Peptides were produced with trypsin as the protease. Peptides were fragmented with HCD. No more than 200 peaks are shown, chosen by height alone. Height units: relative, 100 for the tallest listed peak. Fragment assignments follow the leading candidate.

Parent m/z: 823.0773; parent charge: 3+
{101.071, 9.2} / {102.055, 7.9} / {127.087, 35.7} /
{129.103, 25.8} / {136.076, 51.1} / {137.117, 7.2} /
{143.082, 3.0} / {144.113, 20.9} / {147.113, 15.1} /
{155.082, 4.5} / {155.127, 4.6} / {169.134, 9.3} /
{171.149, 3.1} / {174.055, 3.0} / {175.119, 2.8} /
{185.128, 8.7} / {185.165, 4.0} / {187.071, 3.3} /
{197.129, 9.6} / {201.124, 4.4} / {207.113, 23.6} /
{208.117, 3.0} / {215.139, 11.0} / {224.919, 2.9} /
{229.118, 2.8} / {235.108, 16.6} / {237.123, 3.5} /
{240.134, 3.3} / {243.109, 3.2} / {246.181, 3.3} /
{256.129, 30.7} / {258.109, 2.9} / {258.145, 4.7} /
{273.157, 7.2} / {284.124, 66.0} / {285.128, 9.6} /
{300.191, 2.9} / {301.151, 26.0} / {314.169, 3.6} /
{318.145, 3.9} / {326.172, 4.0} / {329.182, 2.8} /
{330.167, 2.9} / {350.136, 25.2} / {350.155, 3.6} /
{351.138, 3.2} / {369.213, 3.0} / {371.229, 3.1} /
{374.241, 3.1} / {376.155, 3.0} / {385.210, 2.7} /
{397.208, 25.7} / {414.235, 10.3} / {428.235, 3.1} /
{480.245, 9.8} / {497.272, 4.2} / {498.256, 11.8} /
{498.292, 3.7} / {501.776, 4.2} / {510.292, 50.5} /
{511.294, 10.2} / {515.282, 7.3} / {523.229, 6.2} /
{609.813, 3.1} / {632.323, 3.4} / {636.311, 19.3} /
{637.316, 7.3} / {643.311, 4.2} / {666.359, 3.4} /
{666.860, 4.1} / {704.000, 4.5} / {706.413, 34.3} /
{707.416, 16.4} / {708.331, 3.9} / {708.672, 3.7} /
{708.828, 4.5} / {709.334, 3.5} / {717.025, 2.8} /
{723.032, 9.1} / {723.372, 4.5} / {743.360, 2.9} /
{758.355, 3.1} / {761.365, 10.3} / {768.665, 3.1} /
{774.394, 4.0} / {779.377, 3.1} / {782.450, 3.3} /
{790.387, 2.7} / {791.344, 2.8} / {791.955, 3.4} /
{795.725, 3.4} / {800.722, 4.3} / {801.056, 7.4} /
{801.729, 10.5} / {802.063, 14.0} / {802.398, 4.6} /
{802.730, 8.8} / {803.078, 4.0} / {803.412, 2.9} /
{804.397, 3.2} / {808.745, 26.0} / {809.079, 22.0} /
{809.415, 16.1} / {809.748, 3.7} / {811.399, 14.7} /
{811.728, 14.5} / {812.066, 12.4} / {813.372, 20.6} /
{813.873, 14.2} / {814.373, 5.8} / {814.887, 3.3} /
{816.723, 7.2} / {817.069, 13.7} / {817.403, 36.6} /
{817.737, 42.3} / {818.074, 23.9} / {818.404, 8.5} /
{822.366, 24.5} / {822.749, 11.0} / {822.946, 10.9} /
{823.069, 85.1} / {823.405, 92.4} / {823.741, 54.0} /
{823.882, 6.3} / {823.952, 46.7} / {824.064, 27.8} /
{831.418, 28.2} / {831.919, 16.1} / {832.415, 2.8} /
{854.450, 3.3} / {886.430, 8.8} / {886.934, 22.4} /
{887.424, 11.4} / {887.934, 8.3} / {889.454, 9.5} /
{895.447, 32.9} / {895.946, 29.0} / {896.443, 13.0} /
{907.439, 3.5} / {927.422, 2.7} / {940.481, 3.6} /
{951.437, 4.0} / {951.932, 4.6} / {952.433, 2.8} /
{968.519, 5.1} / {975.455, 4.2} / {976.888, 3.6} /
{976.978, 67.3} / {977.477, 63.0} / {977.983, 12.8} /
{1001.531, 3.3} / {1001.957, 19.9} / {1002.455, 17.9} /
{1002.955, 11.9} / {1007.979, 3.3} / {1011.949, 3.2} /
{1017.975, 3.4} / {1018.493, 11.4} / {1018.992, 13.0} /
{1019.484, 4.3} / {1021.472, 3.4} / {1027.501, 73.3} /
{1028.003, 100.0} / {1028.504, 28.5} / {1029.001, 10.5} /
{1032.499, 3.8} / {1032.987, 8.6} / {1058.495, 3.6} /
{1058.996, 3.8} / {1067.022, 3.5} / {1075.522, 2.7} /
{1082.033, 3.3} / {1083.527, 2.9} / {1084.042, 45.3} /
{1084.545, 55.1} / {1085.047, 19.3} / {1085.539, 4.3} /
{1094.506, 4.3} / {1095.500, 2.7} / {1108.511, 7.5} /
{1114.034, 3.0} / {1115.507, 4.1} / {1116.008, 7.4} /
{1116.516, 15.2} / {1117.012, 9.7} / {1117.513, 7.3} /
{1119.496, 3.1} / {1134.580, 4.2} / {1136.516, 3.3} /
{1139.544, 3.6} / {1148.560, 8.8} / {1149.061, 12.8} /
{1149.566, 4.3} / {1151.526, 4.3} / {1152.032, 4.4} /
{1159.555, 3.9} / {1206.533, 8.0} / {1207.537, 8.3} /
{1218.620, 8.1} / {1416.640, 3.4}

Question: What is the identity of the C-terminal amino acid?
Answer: K, lysine.

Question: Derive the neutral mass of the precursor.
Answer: The neutral mass is 2466.210 Da, from (m/z − 1.00728) × 3.

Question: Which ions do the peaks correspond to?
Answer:
* 147.113 = y1+ +K
* 246.181 = y2+ +V
* 374.241 = y3+ +Q
* 632.323 = y5+ +EE
* 761.365 = y6+ +E
* 889.454 = y7+ +K
* 501.776 = y8++ +I
* 1218.620 = y10+ +SE
* 609.813 = y10++
* 666.359 = y11++ +L
* 774.394 = y13++ +TD
* 831.418 = y14++ +N
* 895.447 = y15++ +Q
* 976.978 = y16++ +Y
* 1027.501 = y17++ +T
* 1084.042 = y18++ +L
* 723.032 = y18+++
* 1148.560 = y19++ +E
* 301.151 = b2+ +[+43.0058]-KE
* 414.235 = b3+ +L
* 515.282 = b4+ +T
* 258.145 = b4++
* 1136.516 = b9+
* 129.103 = y1-H2O+
* 743.360 = y6-H2O+
* 886.430 = y15-H2O++
* 886.934 = y15-NH3++
* 1018.493 = y17-H2O++
* 1075.522 = y18-NH3++
* 284.124 = b2-NH3+
* 397.208 = b3-NH3+
* 497.272 = b4-H2O+
* 498.256 = b4-NH3+
* 1119.496 = b9-NH3+
* 144.113 = a1+
* 273.157 = a2+
* 817.069 = p-H2O+++
* 817.403 = p-NH3+++
* 197.129 = int LT-H2O
* 201.124 = int LS
* 215.139 = int LT
* 229.118 = int DL
* 243.109 = int QN
* 258.109 = int EQ
* 330.167 = int TDL
* 371.229 = int EIK
* 101.071 = imm Q
* 102.055 = imm E
* 136.076 = imm Y
* 285.128 = b2-NH3+ 13C
* 666.860 = y11++ 13C
* 723.372 = y18+++ 13C
* 817.737 = p-NH3+++ 13C
* 818.074 = p-NH3+++ 13C2
* 818.404 = p-NH3+++ 13C3
* 831.919 = y14++ 13C
* 832.415 = y14++ 13C2
* 895.946 = y15++ 13C
* 896.443 = y15++ 13C2
* 977.477 = y16++ 13C
* 977.983 = y16++ 13C2
* 1018.992 = y17-H2O++ 13C
* 1028.003 = y17++ 13C
* 1028.504 = y17++ 13C2
* 1029.001 = y17++ 13C3
* 1084.545 = y18++ 13C
* 1085.047 = y18++ 13C2
* 1149.061 = y19++ 13C
* 1149.566 = y19++ 13C2

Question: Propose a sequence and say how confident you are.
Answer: [+43.0058]-KELTYQNTDLSEIKEEEQVK
ID confidence: probable, 85%
Alternative assignments: K[+43.0058]ELTYQNTDLSEIKEEEQVK, unlikely, 10%
Positional isomers that this scan does not fully resolve.